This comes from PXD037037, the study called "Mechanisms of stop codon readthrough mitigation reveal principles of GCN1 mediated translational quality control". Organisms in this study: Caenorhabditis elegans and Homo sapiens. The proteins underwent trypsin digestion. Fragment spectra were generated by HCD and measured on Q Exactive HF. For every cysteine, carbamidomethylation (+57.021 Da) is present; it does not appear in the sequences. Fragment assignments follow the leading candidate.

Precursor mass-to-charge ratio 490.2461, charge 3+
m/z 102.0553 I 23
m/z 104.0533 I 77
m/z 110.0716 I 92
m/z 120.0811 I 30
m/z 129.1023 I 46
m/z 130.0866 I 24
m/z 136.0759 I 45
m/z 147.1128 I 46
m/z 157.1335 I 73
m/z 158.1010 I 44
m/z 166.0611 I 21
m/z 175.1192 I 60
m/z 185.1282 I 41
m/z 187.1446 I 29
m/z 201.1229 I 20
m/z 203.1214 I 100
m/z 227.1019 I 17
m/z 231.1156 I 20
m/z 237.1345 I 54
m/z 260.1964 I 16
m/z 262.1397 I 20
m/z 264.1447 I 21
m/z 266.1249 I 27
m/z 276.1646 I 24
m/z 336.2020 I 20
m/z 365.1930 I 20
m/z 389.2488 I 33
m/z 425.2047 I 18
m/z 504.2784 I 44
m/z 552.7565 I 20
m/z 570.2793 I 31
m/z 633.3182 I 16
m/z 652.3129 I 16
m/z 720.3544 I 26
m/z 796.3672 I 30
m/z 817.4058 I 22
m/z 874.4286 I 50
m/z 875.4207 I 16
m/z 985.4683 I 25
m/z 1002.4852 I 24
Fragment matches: 102.06 (E immonium), 104.05 (M immonium), 110.07 (H immonium), 175.12 (y1), 203.12 (a2), 231.12 (b2), 237.13 (int(VH)), 266.12 (int(HQ)), 276.16 (y2), 336.20 (int(VVH)), 365.19 (int(VHQ)), 389.25 (y3), 504.28 (y4), 570.28 (y10(2+)), 633.32 (y5), 652.31 (b6), 720.35 (y6), 817.41 (y7), 874.43 (y8), 985.47 (y9-NH3), 1002.49 (y9)
Call: MVVHQGPSEDLTR (confidence 99%)
PTMs: none | Elemental formula: C61H101N19O21S | Calculated mass: 1467.7140 Da | Precursor error: +1.7 ppm | Explained intensity: 58% | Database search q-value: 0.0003 | Protein's organism: Caenorhabditis elegans | Precursor neutral mass: 1467.716 Da | Stretches of unproven order: M1-V2